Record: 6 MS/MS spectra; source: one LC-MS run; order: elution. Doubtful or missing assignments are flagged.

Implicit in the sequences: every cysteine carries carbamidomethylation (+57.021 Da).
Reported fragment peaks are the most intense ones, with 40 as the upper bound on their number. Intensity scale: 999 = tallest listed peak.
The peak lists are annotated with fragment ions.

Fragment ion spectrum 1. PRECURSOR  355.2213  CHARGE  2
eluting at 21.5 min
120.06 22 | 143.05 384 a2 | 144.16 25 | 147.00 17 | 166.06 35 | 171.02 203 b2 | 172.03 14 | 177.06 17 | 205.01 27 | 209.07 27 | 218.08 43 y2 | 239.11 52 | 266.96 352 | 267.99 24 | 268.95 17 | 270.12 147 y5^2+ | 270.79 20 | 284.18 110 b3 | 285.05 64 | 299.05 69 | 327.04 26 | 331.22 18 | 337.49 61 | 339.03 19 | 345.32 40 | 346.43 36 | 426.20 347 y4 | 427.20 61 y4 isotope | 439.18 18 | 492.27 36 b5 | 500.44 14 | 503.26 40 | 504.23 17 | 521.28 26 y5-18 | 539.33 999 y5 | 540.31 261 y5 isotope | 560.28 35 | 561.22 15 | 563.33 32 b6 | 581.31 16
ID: GILAHAK (likely, 75%)

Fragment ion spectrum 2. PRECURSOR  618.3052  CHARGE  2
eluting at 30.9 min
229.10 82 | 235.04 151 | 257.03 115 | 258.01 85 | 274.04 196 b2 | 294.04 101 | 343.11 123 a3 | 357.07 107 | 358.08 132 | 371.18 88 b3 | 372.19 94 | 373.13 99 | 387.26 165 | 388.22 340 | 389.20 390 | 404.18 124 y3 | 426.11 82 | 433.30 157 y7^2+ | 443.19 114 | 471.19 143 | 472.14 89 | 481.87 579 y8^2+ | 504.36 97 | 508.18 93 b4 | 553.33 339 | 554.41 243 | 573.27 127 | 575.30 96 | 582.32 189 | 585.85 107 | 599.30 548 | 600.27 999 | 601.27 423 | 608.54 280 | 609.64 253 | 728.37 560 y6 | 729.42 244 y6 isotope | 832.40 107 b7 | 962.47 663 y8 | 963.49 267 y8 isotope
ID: ICPHPINPCK (likely, 75%)

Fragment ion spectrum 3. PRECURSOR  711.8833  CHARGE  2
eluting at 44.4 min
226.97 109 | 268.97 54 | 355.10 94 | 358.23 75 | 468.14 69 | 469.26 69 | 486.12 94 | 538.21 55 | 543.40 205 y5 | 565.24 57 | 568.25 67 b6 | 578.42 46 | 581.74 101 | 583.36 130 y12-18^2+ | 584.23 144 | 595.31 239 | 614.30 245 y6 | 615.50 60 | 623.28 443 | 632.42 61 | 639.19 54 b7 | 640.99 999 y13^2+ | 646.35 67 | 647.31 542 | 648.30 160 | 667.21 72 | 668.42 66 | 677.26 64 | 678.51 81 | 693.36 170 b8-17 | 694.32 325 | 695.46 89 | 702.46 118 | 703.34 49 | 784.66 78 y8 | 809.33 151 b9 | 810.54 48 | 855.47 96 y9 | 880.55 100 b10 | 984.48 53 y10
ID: AAPAQEAAVAPVEAK (probable, 90%)

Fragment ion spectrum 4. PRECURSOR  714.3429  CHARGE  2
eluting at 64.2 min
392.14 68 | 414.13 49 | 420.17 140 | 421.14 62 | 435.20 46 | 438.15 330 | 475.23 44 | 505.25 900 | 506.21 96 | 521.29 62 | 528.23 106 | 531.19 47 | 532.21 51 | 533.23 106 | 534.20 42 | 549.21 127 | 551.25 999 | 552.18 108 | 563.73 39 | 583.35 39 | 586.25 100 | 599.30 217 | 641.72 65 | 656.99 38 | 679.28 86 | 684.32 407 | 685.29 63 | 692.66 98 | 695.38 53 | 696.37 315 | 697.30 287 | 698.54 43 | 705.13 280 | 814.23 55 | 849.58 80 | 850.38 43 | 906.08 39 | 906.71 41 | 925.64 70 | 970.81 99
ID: no reliable match

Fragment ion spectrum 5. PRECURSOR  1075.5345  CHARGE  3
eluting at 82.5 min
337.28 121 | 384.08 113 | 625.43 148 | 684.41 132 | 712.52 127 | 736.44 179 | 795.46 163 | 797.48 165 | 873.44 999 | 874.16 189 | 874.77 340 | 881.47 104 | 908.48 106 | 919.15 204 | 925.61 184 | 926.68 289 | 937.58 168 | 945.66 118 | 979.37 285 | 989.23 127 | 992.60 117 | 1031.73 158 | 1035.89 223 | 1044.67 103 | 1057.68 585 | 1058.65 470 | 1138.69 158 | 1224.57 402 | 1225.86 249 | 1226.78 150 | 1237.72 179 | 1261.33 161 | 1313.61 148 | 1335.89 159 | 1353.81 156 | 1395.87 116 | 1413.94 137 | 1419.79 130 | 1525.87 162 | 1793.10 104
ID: no reliable match

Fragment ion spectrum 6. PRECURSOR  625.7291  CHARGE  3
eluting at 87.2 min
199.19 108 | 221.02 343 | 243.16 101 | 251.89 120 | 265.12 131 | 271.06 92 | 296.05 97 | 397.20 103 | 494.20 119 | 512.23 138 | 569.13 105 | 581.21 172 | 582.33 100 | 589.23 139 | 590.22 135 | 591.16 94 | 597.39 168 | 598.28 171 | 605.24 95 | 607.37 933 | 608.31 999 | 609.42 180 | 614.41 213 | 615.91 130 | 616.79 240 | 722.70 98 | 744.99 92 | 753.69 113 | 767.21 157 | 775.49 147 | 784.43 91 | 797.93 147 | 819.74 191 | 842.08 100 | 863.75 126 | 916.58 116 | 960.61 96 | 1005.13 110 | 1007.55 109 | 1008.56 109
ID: unidentified

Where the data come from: The material is from Thermaerobacillus caldiproteolyticus. Sample conditions: strain: 1A02591; material: culture supernatant (secretome); medium: casein medium (0.3% casein, 0.2% yeast extract, artificial seawater, pH 7.5); time: 12 h growth at 55°C; extract: TCA/acetone precipitated proteins, trypsin digest; genome: JAEILW000000000. Enzyme used for proteolysis: trypsin. The spectra come from LTQ Orbitrap Elite, and fragmentation was by CID. Fragments were measured at unit resolution, so match them within 0.5 m/z.